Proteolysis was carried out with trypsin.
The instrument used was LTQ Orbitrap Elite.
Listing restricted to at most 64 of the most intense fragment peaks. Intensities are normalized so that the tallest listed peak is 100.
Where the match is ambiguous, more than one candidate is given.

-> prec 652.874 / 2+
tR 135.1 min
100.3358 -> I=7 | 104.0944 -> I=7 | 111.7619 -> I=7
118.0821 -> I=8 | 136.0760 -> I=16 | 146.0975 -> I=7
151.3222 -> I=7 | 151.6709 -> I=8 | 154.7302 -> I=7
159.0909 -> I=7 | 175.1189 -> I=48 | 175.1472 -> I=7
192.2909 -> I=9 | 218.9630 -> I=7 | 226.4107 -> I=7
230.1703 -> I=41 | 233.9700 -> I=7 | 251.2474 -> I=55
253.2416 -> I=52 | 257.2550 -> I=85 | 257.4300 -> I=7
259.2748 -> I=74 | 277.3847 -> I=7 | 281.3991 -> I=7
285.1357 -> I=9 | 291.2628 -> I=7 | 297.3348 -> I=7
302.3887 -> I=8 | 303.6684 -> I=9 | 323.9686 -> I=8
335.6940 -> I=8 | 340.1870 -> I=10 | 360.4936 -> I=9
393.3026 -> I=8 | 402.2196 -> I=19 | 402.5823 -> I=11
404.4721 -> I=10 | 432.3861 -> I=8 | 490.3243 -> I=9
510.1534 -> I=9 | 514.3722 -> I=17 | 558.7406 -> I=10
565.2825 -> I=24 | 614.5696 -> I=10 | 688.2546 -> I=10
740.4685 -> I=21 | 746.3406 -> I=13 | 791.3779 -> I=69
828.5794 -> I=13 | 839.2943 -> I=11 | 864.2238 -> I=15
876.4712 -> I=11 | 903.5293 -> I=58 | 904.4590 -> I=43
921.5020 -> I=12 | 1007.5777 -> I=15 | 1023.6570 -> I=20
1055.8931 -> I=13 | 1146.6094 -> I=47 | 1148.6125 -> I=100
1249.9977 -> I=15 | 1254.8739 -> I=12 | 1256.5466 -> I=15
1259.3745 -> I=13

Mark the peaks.
175.12	y1 +R
514.37	y4 +LLI
740.47	y6 +PE
903.53	y7 +Y
402.22	b2 +(+229.16)-GD
565.28	b3 +Y
791.38	b5 +PE
904.46	b6 +L
876.47	a6
340.19	int PEL
136.08	Y immonium
230.17	cleaved tag

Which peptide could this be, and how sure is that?
(+229.16)-GDYPELLIR [0.98]